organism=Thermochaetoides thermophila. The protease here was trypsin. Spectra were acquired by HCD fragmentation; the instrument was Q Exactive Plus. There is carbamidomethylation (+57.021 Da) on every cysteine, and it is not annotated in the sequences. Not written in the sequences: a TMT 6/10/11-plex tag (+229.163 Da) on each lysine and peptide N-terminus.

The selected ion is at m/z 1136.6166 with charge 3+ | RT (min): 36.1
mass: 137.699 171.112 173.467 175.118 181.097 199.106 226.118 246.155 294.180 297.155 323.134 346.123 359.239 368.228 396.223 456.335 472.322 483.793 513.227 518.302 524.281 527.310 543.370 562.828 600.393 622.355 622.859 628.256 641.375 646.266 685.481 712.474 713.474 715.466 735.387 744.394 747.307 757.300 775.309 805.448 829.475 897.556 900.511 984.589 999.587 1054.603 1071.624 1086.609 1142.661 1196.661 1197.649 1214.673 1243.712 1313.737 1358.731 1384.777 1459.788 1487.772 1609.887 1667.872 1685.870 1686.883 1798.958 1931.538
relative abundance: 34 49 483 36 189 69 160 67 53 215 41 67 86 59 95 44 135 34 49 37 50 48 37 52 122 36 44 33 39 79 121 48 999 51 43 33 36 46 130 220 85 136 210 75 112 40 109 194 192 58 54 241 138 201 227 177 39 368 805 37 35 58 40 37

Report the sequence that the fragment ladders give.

The 3+ precursor ion, m/z 1136.6166, has neutral mass 3406.828 Da.

The y ladder begins at 19.018 (water plus a proton) and is read from the C-terminus:
y1 175.118: +156.100 = R
y2 246.155: +71.037 = A
y3 359.239: +113.084 = L/I
y4 472.322: +113.083 = L/I
y 829.475: +357.153 = a gap, left open
y 900.511: +71.036 = A
y 999.587: +99.076 = V
y 1086.609: +87.022 = S
y 1214.673: +128.064 = Q
y 1313.737: +99.064 = V
y 1384.777: +71.040 = A
y 1609.887: +225.110 = possibly P + Q
How far from the last y ion to MH+? 1797.95 = a gap, left open

Starting from a proton (1.007), the b series reads from the N-terminus:
b2 456.335: +455.328 = a mass that would fit L/I + L/I, after taking off the terminal +229.16
b3 543.370: +87.035 = S
b4 600.393: +57.023 = G
b5 713.474: +113.081 = L/I
b7 897.556: +184.082 = possibly P + S
b8 984.589: +87.033 = S
b9 1071.624: +87.035 = S
b10 1142.661: +71.037 = A
b11 1243.712: +101.051 = T
b12 1358.731: +115.019 = D
b13 1487.772: +129.041 = E
b15 1685.870: +198.098 = possibly P + T
b16 1798.958: +113.088 = L/I

So far the sequence reads <455.328>SGL<184.082>SSATDE<198.098>L<225.110>AVQSVA<357.153>LLAR, with masses in place of the unread parts. L = Leu or Ile.

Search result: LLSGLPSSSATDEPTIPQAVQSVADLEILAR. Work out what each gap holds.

Gap 455.328 -> [TMT6plex]-LL (455.331)
Gap 184.082 -> PS (184.085)
Gap 198.098 -> PT (198.100)
Gap 225.110 -> PQ (225.111)
Gap 357.153 -> DLE (357.154)
The peptide's calculated mass is 3406.840 Da.

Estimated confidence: almost certain, 99%
Identified fragments: 713.474 = b(5), 1609.887 = y(15), 1487.772 = b(13), 1214.673 = y(11), 1358.731 = b(12), 805.448 = y(15)^2, 297.155 = int PQA, 900.511 = y(8), 1313.737 = y(12), 1086.609 = y(10), 1142.661 = b(10), 181.097 = int PT-18, 1384.777 = y(13), 226.118 = int PQ, 1243.712 = b(11), 897.556 = b(7), 472.322 = y(4), 600.393 = b(4), 685.481 = a(5), 999.587 = y(9), 1071.624 = b(9), 396.223 = int PQAV, 359.239 = y(3), 829.475 = y(7), 984.589 = b(8), 199.106 = int PT, 246.155 = y(2), 346.123 = int TDE, 1686.883 = b(15) 13C, 1196.661 = y(11)-18, 1197.649 = y(11)-17, 524.281 = int PQAVQ, 171.112 = int GL, 456.335 = b(2), 1798.958 = b(16), 1459.788 = a(13), 543.370 = b(3), 1667.872 = b(15)-18, 175.118 = y(1), 1685.870 = b(15)